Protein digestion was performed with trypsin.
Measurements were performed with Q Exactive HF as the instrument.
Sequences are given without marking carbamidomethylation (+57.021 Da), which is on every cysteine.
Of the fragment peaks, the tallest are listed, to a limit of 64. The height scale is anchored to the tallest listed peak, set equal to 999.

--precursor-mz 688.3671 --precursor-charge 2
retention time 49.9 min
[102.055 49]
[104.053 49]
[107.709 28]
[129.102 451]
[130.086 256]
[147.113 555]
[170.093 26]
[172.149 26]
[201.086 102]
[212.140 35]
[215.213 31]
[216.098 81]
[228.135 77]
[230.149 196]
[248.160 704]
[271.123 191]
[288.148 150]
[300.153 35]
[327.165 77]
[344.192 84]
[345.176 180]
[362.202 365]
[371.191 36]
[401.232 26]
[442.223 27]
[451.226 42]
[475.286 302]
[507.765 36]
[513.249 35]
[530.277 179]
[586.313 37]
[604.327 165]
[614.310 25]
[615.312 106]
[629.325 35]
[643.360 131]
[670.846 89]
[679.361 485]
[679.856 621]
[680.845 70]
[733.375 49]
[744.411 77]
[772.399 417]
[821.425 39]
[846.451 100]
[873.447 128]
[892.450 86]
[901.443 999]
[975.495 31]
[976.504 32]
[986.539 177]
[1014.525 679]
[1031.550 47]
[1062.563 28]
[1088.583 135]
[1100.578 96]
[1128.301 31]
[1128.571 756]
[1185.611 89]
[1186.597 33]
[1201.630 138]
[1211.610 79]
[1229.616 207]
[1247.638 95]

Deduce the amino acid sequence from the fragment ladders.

From precursor m/z 688.3671 and charge 2+, the neutral mass comes to 1374.720 Da.

Take water plus a proton (19.018) as the start and read the y series from the C-terminus:
y1 147.113: +128.095 = K
y2 248.160: +101.047 = T
y3 362.202: +114.042 = N
y4 475.286: +113.084 = L/I
y5 604.327: +129.041 = E
y6 733.375: +129.048 = E
y7 846.451: +113.076 = L/I
y8 975.495: +129.044 = E
y9 1088.583: +113.088 = L/I
Gap from the last y ion to MH+: 287.14 = possibly M + R, or T + W (order not shown)

b ladder from the N-terminus, baseline proton = 1.007:
b2 288.148: +287.141 = possibly M + R, or T + W (order not shown)
b3 401.232: +113.084 = L/I
b4 530.277: +129.045 = E
b5 643.360: +113.083 = L/I
b6 772.399: +129.039 = E
b7 901.443: +129.044 = E
b8 1014.525: +113.082 = L/I
b9 1128.571: +114.046 = N
b10 1229.616: +101.045 = T
End of the b ladder to MH+ - H2O: 128.10 = K

What the steps support is <287.141>LELEELNTK; they leave the rest open. Leu and Ile weigh the same, so both are written L.

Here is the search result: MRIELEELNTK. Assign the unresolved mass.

MR weighs 287.142, for the gap of 287.141.
Calculated mass 1374.718 Da; observed 1374.720 Da.

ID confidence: 99%
Ions assigned:
m/z 102.055: immonium E
m/z 104.053: immonium M
m/z 129.102: y1-H2O
m/z 130.086: y1-NH3
m/z 147.113: y1
m/z 216.098: int. NT
m/z 228.135: int. LN
m/z 230.149: y2-H2O
m/z 248.160: y2
m/z 271.123: b2-NH3
m/z 288.148: b2
m/z 344.192: y3-H2O
m/z 345.176: y3-NH3
m/z 362.202: y3
m/z 401.232: b3
m/z 442.223: b7-H2O++
m/z 451.226: b7++
m/z 475.286: y4
m/z 507.765: b8++
m/z 513.249: b4-NH3
m/z 530.277: b4
m/z 586.313: y5-H2O
m/z 604.327: y5
m/z 615.312: b10++
m/z 643.360: b5
m/z 679.361: precursor-H2O++
m/z 679.856: precursor-NH3++
m/z 733.375: y6
m/z 744.411: a6
m/z 772.399: b6
m/z 846.451: y7
m/z 873.447: a7
m/z 901.443: b7
m/z 975.495: y8
m/z 976.504: y8 iso1
m/z 1014.525: b8
m/z 1088.583: y9
m/z 1100.578: a9
m/z 1128.571: b9
m/z 1201.630: a10
m/z 1211.610: b10-H2O
m/z 1229.616: b10